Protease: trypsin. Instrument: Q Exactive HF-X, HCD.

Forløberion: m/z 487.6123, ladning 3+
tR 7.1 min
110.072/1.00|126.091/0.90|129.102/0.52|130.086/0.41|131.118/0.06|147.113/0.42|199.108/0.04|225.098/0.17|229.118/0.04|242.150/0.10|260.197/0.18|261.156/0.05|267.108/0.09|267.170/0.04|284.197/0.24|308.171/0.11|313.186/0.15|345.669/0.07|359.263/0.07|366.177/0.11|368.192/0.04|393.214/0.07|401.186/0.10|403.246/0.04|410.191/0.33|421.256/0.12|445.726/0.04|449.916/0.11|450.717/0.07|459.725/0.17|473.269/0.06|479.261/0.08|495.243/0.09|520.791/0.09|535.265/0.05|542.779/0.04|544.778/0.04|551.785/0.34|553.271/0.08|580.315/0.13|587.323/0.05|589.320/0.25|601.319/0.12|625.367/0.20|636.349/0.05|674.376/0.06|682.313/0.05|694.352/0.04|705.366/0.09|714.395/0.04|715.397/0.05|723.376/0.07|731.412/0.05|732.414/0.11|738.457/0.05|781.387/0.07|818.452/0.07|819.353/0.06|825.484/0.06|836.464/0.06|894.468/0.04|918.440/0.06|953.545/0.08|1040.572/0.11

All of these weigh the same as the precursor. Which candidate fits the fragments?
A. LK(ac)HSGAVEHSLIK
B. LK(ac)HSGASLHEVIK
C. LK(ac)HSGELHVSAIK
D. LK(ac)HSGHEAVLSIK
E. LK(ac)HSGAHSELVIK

B
Looking at matched b and y ions, we get 13 for A, 19 for B, 11 for C, 10 for D and 15 for E.

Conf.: confident
Interpreted peaks: {"Imm-H": 110.072, "Imm-K(ac)-NH3": 126.091, "y1-H2O+": 129.102, "y1-NH3+": 130.086, "y1+": 147.113, "int HS": 225.098, "int EV": 229.118, "y2+": 260.197, "int HE": 267.108, "b2-NH3+": 267.170, "b2+": 284.197, "int K(ac)H": 308.171, "y5++": 313.186, "y3+": 359.263, "int HEV": 366.177, "y11+++": 393.214, "b3-H2O+": 403.246, "b3+": 421.256, "y12+++": 449.916, "int LHEV": 479.261, "y10++": 520.791, "b10-H2O++": 542.779, "b10++": 551.785, "y11-H2O++": 580.315, "y11++": 589.320, "b11++": 601.319, "y5+": 625.367, "b6+": 636.349, "y12++": 674.376, "b7-H2O+": 705.366, "b7+": 723.376, "y6+": 738.457, "b8-H2O+": 818.452, "y7+": 825.484, "b8+": 836.464, "y9+": 953.545, "y10+": 1040.572}